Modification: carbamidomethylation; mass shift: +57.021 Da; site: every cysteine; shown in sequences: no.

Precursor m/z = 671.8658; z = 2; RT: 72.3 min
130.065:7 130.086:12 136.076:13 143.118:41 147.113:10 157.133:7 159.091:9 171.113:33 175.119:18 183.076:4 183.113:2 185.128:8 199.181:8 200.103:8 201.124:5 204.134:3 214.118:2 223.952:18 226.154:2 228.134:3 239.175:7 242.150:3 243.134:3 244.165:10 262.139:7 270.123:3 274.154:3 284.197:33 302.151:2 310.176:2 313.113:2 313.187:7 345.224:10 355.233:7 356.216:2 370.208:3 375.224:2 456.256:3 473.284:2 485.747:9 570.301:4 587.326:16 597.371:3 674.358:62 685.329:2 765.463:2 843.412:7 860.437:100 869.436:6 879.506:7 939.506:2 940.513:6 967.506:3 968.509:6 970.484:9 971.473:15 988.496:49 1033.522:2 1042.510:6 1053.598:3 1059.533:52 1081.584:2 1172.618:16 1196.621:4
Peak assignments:
143.118	a(2)
157.133	internal-LA-CO
159.091	immonium W
171.113	b(2)
175.119	y(1)
185.128	internal-LA
200.103	internal-AQ
284.197	b(3)
313.187	internal-LAQ
345.224	y(3)
355.233	b(4)
456.256	y(4)-NH3
473.284	y(4)
485.747	y(8)-H2O++
570.301	y(5)-NH3
587.326	y(5)
674.358	y(6)
843.412	y(7)-NH3
860.437	y(7)
970.484	y(8)-H2O
971.473	y(8)-NH3
988.496	y(8)
1042.510	y(9)-NH3
1059.533	y(9)
1172.618	y(10)
Peptide matches:
* GILAQWSNQGIR (99%)
Mods: none | Elemental formula: C59H95N19O17 | Calculated monoisotopic mass: 1341.7153 Da | Share of listed intensity explained: 74% | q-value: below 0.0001 | Measured neutral mass: 1341.717 Da

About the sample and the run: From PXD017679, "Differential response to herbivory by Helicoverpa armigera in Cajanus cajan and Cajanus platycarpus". Organism of origin: Cajanus cajan. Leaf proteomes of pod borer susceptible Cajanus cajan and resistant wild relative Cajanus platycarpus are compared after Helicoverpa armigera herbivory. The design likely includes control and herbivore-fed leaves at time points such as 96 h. Sample details: material: leaf. The proteins underwent trypsin digestion. Instrument | Q Exactive HF.